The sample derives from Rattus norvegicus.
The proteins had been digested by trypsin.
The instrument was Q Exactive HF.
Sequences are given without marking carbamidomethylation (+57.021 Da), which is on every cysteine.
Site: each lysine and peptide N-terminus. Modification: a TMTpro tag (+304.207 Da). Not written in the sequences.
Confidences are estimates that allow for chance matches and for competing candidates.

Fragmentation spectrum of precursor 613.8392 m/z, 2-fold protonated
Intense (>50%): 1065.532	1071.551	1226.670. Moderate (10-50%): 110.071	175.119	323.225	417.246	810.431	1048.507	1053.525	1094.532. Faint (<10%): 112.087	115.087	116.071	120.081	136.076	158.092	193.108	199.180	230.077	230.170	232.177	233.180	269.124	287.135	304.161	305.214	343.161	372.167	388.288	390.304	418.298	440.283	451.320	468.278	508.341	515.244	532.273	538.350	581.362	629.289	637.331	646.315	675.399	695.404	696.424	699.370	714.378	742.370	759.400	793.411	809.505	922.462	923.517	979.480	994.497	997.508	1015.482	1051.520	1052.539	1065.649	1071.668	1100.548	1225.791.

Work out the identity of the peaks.
175.119,y(1) +R
304.161,y(2) +E
417.246,y(3) +L
532.273,y(4) +D
646.315,y(5) +N
759.400,y(6) +L
468.278,b(1) +Y
581.362,b(2) +L
695.404,b(3) +N
810.431,b(4) +D
923.517,b(5) +L
158.092,y(1)-NH3
287.135,y(2)-NH3
515.244,y(4)-NH3
629.289,y(5)-NH3
742.370,y(6)-NH3
793.411,b(4)-NH3
440.283,a(1)
1226.670,precursor
343.161,LND internal
112.087,Imm-R-NH3
136.076,Imm-Y
305.214,whole tag

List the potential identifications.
{"YLNDLER": "very high, 99%"}